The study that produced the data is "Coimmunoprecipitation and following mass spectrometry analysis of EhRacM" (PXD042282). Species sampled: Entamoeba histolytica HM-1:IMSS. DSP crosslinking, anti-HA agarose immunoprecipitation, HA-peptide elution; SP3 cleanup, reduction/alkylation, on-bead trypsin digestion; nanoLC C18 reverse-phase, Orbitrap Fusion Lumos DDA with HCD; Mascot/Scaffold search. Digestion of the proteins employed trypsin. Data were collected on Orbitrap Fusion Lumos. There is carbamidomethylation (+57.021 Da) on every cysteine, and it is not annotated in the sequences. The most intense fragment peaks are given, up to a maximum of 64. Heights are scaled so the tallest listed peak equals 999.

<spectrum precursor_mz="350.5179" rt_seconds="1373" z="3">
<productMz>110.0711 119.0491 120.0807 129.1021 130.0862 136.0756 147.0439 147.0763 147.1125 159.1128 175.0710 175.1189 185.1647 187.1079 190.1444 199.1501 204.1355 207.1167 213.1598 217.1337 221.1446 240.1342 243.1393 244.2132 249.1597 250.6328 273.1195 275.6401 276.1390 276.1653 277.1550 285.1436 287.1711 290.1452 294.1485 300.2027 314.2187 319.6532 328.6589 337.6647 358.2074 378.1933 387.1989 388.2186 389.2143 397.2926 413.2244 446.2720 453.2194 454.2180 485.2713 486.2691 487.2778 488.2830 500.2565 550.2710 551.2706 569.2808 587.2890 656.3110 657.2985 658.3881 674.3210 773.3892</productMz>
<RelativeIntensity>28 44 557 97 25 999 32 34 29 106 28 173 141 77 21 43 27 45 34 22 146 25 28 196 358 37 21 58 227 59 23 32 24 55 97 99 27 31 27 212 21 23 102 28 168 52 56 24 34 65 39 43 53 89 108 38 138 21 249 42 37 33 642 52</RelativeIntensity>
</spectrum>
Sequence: YIVSSSHTR
Probability: 99%
Mods: none; Theoretical neutral mass: 1048.5302 Da; Matched intensity: 59%; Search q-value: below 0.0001; Protein's organism: Entamoeba histolytica
Fragment assignments: [(136.0756, "Imm-Y"), (674.3210, "y6"), (249.1597, "a2"), (587.2890, "y5"), (337.6647, "y6(2+)"), (175.1189, "y1"), (185.1647, "internal-IV-28"), (500.2565, "y4"), (159.1128, "internal-VS-28"), (387.1989, "y7(2+)"), (294.1485, "y5(2+)"), (187.1079, "internal-VS"), (276.1653, "y2"), (413.2244, "y3"), (773.3892, "y7"), (207.1167, "y3(2+)"), (656.3110, "y6-18"), (657.2985, "y6-17"), (250.6328, "y4(2+)"), (147.0763, "internal-SS-28"), (213.1598, "internal-IV"), (285.1436, "y5-18(2+)"), (110.0711, "Imm-H"), (175.0710, "internal-SS"), (328.6589, "y6-18(2+)"), (378.1933, "y7-18(2+)"), (277.1550, "b2"), (569.2808, "y5-18")]